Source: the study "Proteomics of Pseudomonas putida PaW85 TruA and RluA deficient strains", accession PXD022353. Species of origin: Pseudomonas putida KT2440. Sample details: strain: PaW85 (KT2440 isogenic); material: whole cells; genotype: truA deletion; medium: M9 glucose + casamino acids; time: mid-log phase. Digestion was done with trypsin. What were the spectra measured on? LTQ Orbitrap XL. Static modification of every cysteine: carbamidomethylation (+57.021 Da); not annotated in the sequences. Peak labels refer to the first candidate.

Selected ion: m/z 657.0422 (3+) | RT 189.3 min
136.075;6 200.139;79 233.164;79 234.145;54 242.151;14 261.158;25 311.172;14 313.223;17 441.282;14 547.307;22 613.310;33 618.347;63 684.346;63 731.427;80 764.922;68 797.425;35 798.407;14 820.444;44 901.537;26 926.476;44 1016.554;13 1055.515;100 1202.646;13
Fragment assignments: 234.145 (y2) | 547.307 (y5) | 618.347 (y6) | 731.427 (y7) | 901.537 (y9) | 1016.554 (y10) | 1202.646 (y11) | 764.922 (y14++) | 200.139 (b2) | 313.223 (b3) | 441.282 (b4) | 820.444 (y15-NH3++) | 261.158 (b5-NH3++) | 242.151 (internal-IQ)
ID: AKIQPTKWDGILAALESK
Confidence: 50%
Runners-up: AKLQPTKWDGILAALESK (prob. 50%)
Observed mass: 1968.105 Da